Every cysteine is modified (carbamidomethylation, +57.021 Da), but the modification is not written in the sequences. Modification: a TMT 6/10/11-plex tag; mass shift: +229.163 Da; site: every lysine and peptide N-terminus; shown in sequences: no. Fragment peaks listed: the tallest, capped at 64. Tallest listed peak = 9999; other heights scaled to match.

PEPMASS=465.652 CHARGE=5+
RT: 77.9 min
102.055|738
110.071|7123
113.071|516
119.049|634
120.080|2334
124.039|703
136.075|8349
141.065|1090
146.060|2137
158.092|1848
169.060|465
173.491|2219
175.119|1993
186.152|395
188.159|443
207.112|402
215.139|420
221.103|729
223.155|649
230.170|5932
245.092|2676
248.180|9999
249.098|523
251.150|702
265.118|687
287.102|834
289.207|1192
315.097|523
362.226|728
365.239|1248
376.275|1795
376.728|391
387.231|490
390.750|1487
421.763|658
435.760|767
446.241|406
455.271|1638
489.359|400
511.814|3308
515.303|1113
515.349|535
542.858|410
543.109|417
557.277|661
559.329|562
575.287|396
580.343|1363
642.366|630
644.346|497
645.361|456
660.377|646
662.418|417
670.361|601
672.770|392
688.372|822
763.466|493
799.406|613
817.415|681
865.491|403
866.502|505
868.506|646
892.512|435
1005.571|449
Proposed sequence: NAYEESLEHLETFKR (probable, 90%)
Modified residues: only the fixed ones
Theoretical neutral mass: 2323.2214 Da
Bond coverage: 5 of 14
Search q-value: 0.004
Precursor neutral mass: 2323.224 Da
Annotation:
mz,ion
136.075,immonium Y
110.071,immonium H
230.170,tag ion
511.814,y(6)++
120.080,immonium F
175.119,y(1)
158.092,y(1)-NH3
455.271,y(5)++
390.750,y(4)++
580.343,y(7)++
102.055,immonium E
515.349,y(2)-NH3
763.466,y(4)-NH3
387.231,y(7)+++
892.512,y(5)-NH3
662.418,y(3)-NH3

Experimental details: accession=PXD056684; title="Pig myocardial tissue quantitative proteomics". The specimen is from Sus scrofa domesticus. Conditions of this sample: strain: Large White; material: myocardial tissue. Proteins were cut into peptides with trypsin. These are HCD spectra acquired on Orbitrap Fusion.